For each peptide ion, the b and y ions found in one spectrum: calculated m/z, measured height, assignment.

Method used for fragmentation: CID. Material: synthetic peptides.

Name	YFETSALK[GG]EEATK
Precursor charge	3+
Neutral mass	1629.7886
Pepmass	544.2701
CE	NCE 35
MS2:
1) 1003.5419	1 y8
2) 932.5048	3 y7
3) 819.4207	10 y6
4) 812.3825	2 b7
5) 742.8488	3 b12²⁺
6) 734.3699	51 y12²⁺
7) 699.2985	4 b6
8) 692.3250	2 b11²⁺
9) 660.8357	100 y11²⁺
10) 628.2613	2 b5
11) 596.3144	25 y10²⁺
12) 592.2852	1 b9²⁺
13) 577.2828	19 y5
14) 527.7639	7 b8²⁺
15) 502.2746	8 y8²⁺
16) 466.7560	17 y7²⁺
17) 448.2402	7 y4
18) 440.1816	4 b3
19) 410.2140	12 y6²⁺
20) 319.1976	4 y3
21) 311.1390	24 b2
22) 248.1605	3 y2

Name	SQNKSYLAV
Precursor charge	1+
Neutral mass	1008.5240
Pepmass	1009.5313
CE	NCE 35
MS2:
1) 892.4523	100 b8
2) 821.4152	90 b7
3) 794.4407	11 y7
4) 708.3311	22 b6
5) 680.3978	9 y6
6) 545.2678	13 b5
7) 458.2358	10 b4
8) 330.1408	2 b3

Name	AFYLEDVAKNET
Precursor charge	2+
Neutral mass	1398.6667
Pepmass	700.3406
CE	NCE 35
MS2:
1) 1280.6157	6 b11
2) 1181.5685	13 y10
3) 1151.5731	9 b10
4) 1037.5303	22 b9
5) 1018.5051	3 y9
6) 909.4352	26 b8
7) 905.4211	6 y8
8) 838.3981	17 b7
9) 776.3785	6 y7
10) 739.3297	6 b6
11) 664.8221	10 y11²⁺
12) 661.3515	6 y6
13) 640.8115	100 b11²⁺
14) 624.3028	7 b5
15) 591.2878	90 y10²⁺
16) 576.2902	13 b10²⁺
17) 562.2831	12 y5
18) 519.2687	2 b9²⁺
19) 495.2602	4 b4
20) 491.2460	14 y4
21) 382.1761	4 b3
22) 363.1510	4 y3
23) 219.1128	3 b2

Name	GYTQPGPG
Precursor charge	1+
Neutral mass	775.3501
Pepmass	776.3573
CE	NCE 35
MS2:
1) 604.2725	19 b6
2) 556.2725	5 y6
3) 547.2511	3 b5
4) 455.2249	5 y5
5) 450.1983	2 b4
6) 327.1663	100 y4
7) 230.1135	3 y3

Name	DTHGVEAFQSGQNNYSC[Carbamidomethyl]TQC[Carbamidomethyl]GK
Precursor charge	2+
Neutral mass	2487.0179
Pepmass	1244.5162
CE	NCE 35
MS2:
1) 1978.8018	12 y17
2) 1895.7614	6 b17
3) 1849.7592	18 y16
4) 1778.7220	17 y15
5) 1735.7307	7 b16
6) 1648.6986	24 b15
7) 1631.6537	14 y14
8) 1503.5951	32 y13
9) 1485.6353	13 b14
10) 1416.5631	22 y12
11) 1371.5924	10 b13
12) 1359.5416	4 y11
13) 1257.5494	10 b12
14) 1231.4830	13 y10
15) 1187.0028	100 y21²⁺
16) 1142.9528	2 b20²⁺
17) 1136.4789	50 y20²⁺
18) 1129.4908	6 b11
19) 1117.4401	12 y9
20) 1072.4694	22 b10
21) 1067.9495	8 y19²⁺
22) 1062.9374	4 b19²⁺
23) 1003.3972	31 y8
24) 985.4374	13 b9
25) 948.3843	4 b17²⁺
26) 857.3788	15 b8
27) 840.3339	21 y7
28) 824.8530	1 b15²⁺
29) 816.3305	1 y14²⁺
30) 753.3018	9 y6
31) 752.3012	1 y13²⁺
32) 743.3213	2 b14²⁺
33) 710.3104	21 b7
34) 708.7852	2 y12²⁺
35) 639.2733	10 b6
36) 629.2784	3 b12²⁺
37) 593.2712	3 y5
38) 510.2307	8 b5
39) 492.2235	3 y4
40) 411.1623	6 b4

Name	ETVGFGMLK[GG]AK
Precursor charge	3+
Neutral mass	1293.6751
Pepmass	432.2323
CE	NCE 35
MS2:
1) 722.3178	2 b7
2) 704.4124	2 y5
3) 591.2773	5 b6
4) 574.7921	3 b10²⁺
5) 573.3719	8 y4
6) 539.2735	1 b9²⁺
7) 534.2559	3 b5
8) 532.7997	21 y9²⁺
9) 483.2655	70 y8²⁺
10) 460.2878	7 y3
11) 454.7548	11 y7²⁺
12) 387.1874	1 b4
13) 381.2206	100 y6²⁺
14) 352.7098	2 y5²⁺
15) 287.1896	6 y4²⁺
16) 231.0975	3 b2
17) 218.1499	4 y2
18) 147.1128	1 y1

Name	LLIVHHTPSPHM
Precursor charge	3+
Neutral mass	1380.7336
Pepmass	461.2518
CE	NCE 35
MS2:
1) 814.4934	1 b7
2) 806.3614	3 y7
3) 713.4457	3 b6
4) 669.3025	3 y6
5) 634.8320	20 y11²⁺
6) 616.8486	8 b11²⁺
7) 578.2900	100 y10²⁺
8) 576.3868	1 b5
9) 568.2548	15 y5
10) 521.7480	16 y9²⁺
11) 472.2138	12 y8²⁺
12) 439.3279	5 b4
13) 407.7503	28 b7²⁺
14) 403.6843	5 y7²⁺
15) 384.1700	3 y3
16) 357.2265	3 b6²⁺
17) 340.2595	5 b3
18) 335.1549	3 y6²⁺
19) 284.6310	3 y5²⁺
20) 227.1754	24 b2
21) 150.0583	2 y1

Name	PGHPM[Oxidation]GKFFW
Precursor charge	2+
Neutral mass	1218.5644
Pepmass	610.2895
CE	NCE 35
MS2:
1) 1015.4818	18 b9
2) 928.4386	56 y7
3) 868.4134	10 b8
4) 831.3858	4 y6
5) 721.3450	16 b7
6) 684.3504	4 y5
7) 627.3289	4 y4
8) 593.2501	20 b6
9) 561.7631	7 y9²⁺
10) 536.2286	14 b5
11) 533.2524	53 y8²⁺
12) 508.2446	100 b9²⁺
13) 499.2340	19 y3
14) 464.7229	10 y7²⁺
15) 434.7104	9 b8²⁺
16) 416.1965	3 y6²⁺
17) 389.1932	3 b4
18) 361.1761	3 b7²⁺
19) 352.1656	17 y2
20) 342.6788	2 y5²⁺
21) 292.1404	28 b3
22) 205.0972	13 y1

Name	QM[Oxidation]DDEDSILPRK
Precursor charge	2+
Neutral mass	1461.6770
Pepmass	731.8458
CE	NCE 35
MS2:
1) 957.5364	20 y8
2) 828.4938	7 y7
3) 750.2247	7 b6
4) 713.4669	100 y6
5) 667.8165	20 y11²⁺
6) 658.7930	20 b11²⁺
7) 536.7853	7 y9²⁺
8) 513.3508	27 y4
9) 479.2718	13 y8²⁺
10) 400.2667	40 y3

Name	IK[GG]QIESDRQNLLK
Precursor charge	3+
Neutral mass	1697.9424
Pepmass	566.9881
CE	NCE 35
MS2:
1) 1084.5746	3 b8
2) 973.5425	2 y8
3) 928.4734	3 b7
4) 793.4365	60 y12²⁺
5) 776.9257	35 b12²⁺
6) 771.4835	3 y6
7) 726.4145	7 b5
8) 720.3837	46 b11²⁺
9) 672.3675	100 y11²⁺
10) 663.8417	76 b10²⁺
11) 615.3824	3 y5
12) 608.3383	31 y10²⁺
13) 606.8202	3 b9²⁺
14) 597.3719	4 b4
15) 551.7962	21 y9²⁺
16) 542.7909	10 b8²⁺
17) 487.3239	26 y4
18) 484.2878	9 b3
19) 386.2454	17 y6²⁺
20) 373.2809	2 y3
21) 363.7109	1 b5²⁺
22) 356.2292	10 b2
23) 299.1896	2 b4²⁺
24) 260.1969	4 y2
25) 242.6475	5 b3²⁺

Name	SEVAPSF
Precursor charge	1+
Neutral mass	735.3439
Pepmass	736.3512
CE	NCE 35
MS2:
1) 571.2722	6 b6
2) 520.2766	5 y5
3) 484.2402	3 b5
4) 421.2082	16 y4
5) 387.1874	5 b4
6) 350.1711	100 y3
7) 316.1503	2 b3
8) 253.1183	6 y2